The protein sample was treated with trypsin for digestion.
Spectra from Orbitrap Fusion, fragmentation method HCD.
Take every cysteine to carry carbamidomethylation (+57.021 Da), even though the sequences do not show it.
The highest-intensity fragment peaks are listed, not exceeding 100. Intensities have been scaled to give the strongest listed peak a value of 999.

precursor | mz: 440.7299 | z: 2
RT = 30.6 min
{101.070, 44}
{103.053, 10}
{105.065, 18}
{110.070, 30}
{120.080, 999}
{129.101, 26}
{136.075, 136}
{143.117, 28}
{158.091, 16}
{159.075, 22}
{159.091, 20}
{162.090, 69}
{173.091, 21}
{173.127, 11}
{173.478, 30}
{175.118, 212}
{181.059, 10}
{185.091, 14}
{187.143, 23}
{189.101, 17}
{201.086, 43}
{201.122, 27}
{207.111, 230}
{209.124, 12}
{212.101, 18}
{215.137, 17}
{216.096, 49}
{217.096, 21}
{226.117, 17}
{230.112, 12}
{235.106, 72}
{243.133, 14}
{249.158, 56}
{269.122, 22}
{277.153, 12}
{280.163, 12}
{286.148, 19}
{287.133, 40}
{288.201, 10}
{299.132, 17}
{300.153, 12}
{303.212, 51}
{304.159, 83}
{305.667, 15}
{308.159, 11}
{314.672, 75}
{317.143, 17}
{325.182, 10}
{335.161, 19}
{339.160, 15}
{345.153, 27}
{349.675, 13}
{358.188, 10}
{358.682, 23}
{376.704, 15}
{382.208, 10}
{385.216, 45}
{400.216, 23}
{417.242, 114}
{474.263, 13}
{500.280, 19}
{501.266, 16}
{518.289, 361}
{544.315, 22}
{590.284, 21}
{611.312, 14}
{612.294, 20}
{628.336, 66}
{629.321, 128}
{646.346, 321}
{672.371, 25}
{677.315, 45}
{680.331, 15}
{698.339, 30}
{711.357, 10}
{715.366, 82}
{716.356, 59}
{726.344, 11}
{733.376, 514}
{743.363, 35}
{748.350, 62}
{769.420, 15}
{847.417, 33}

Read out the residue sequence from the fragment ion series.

The neutral mass is 879.445 Da for the 2+ precursor at m/z 440.7299.

y series, read from the C-terminus, beginning at water plus a proton (19.018):
y1 175.118: +156.100 = R
y2 304.159: +129.041 = E
y3 417.242: +113.083 = L/I
y4 518.289: +101.047 = T
y5 646.346: +128.057 = Q
y6 733.376: +87.030 = S
Delta mass, final y ion to intact peptide (MH+): 147.08 = F

The spectrum is assigned to FSQTLER, calculated mass 879.445 Da. Caveat: nothing in these steps tells L from I.

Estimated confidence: secure
Peak identities:
175.12	y1
304.16	y2
417.24	y3
518.29	y4
646.35	y5
733.38	y6
235.11	b2
158.09	y1-NH3
286.15	y2-H2O
287.13	y2-NH3
400.22	y3-NH3
500.28	y4-H2O
501.27	y4-NH3
628.34	y5-H2O
629.32	y5-NH3
314.67	y5-H2O(2+)
715.37	y6-H2O
716.36	y6-NH3
358.19	y6-H2O(2+)
358.68	y6-NH3(2+)
217.10	b2-H2O
345.15	b3-H2O
207.11	a2
187.14	int TL-CO
212.10	int QT-H2O
215.14	int TL
216.10	int SQ
230.11	int QT
243.13	int LE
299.13	int SQT-H2O
317.14	int SQT
101.07	Q immonium
120.08	F immonium